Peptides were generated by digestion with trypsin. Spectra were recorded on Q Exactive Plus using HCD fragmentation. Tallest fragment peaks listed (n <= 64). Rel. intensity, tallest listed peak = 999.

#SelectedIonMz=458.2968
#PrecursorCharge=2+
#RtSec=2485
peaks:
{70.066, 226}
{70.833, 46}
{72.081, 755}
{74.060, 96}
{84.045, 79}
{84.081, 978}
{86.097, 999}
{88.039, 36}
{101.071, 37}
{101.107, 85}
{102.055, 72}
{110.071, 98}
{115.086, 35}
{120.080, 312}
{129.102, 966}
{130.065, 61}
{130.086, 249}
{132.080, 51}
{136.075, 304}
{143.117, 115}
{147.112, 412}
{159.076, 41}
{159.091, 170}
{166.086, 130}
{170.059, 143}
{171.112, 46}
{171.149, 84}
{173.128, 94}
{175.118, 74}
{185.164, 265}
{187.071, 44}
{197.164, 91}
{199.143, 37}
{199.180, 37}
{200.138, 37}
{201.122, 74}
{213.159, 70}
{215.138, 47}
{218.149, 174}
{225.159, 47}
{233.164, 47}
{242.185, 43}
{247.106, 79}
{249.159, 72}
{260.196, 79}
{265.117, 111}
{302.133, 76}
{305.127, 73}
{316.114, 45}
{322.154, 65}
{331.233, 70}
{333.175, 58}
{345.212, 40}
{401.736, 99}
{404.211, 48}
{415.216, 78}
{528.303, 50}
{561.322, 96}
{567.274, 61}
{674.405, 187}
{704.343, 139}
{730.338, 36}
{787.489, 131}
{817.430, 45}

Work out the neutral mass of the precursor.
Taking the proton mass 1.00728 off the m/z and then multiplying by 2 gives 914.579 Da.

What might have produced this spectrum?
KLITEALK
Certainty: near certain

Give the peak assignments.
74.060  immonium T
84.045  immonium E-H2O
84.081  immonium K-NH3
86.097  immonium L/I
101.107  a_1
102.055  immonium E
129.102  y_1-H2O
130.086  y_1-NH3
147.112  y_1
225.159  b_2-NH3
242.185  b_2
260.196  y_2
302.133  internal-TEA
331.233  y_3
415.216  internal-ITEA
561.322  y_5
674.405  y_6
787.489  y_7

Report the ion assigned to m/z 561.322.
That's y_5 at m/z 561.322, in other words the last 5 residues (TEALK), charge 1+.

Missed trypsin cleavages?
Yes, 1: after K1.

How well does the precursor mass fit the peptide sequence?
theoretical_mz=458.2973; error=-1.1 ppm.